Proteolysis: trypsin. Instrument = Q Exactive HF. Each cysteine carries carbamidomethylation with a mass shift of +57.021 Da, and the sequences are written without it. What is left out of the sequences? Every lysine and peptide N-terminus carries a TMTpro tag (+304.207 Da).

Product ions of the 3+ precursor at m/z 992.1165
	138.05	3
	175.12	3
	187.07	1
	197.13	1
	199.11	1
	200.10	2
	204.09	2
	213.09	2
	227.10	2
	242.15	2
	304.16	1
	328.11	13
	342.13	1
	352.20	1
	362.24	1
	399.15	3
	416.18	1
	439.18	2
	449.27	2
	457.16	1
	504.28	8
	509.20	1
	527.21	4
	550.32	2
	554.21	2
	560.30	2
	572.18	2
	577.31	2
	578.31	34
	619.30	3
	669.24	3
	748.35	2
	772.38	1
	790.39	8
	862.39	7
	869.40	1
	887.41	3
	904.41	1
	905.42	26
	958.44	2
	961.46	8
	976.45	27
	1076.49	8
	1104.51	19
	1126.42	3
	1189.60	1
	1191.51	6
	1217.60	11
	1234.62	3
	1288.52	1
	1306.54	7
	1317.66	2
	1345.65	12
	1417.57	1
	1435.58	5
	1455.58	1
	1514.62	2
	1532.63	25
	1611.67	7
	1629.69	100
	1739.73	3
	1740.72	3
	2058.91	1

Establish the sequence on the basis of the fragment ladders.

Since the precursor at m/z 992.1165 has charge 3+, its neutral mass is 2973.328 Da.

Starting from water plus a proton (19.018), the y series reads from the C-terminus:
y1 175.12: +156.10 = R
y2 304.16: +129.04 = E
y4 504.28: +200.12 = maybe L/I + S, or T + V; order not shown
y5 619.30: +115.02 = D
y6 748.35: +129.05 = E
y7 862.39: +114.04 = N
y8 961.46: +99.07 = V
y9 1076.49: +115.03 = D
y10 1191.51: +115.02 = D
y11 1306.54: +115.03 = D
y12 1435.58: +129.04 = E
y13 1532.63: +97.05 = P
y14 1629.69: +97.06 = P
MH+ minus the last y ion: 1344.64 = a gap of unknown composition

b ions read from the N-terminal end; the starting point is a proton (1.007):
b1 362.24: +361.23 = G with the terminal +304.21
b2 449.27: +87.03 = S
b3 578.31: +129.04 = E
b5 790.39: +212.08 = maybe D + P; order not shown
b6 905.42: +115.03 = D
b7 976.45: +71.03 = A
b8 1104.51: +128.06 = Q
b9 1217.60: +113.09 = L/I
b10 1345.65: +128.05 = Q

Together the steps give GSE{212.08}DAQLQPPEDDDVNED{200.12}ER, with each open stretch written as its mass. Each L may be isoleucine.

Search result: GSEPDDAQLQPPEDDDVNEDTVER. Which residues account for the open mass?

PD weighs 212.080, for the gap of 212.08.
TV weighs 200.116, for the gap of 200.12.
Its calculated mass is 2973.328 Da, and the precursor gives 2973.328.

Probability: 99%
Ions assigned: 175.12 (y1), 304.16 (y2), 504.28 (y4), 619.30 (y5), 748.35 (y6), 862.39 (y7), 961.46 (y8), 1076.49 (y9), 1191.51 (y10), 1306.54 (y11), 1435.58 (y12), 1532.63 (y13), 1629.69 (y14), 362.24 (b1), 449.27 (b2), 578.31 (b3), 790.39 (b5), 905.42 (b6), 976.45 (b7), 1104.51 (b8), 1217.60 (b9), 1345.65 (b10), 1288.52 (y11-18), 1417.57 (y12-18), 1514.62 (y13-18), 1611.67 (y14-18), 1739.73 (y15-18), 1740.72 (y15-17), 560.30 (b3-18), 772.38 (b5-18), 887.41 (b6-18), 958.44 (b7-18), 550.32 (a3), 1189.60 (a9), 1317.66 (a10), 187.07 (int DA), 199.11 (int EP-28), 200.10 (int AQ), 213.09 (int PD), 227.10 (int EP), 242.15 (int QL), 328.11 (int PDD), 342.13 (int EPD), 399.15 (int PDDA), 439.18 (int PPED), 457.16 (int EPDD), 527.21 (int PDDAQ), 554.21 (int PPEDD), 572.18 (int PEDDD), 669.24 (int PPEDDD)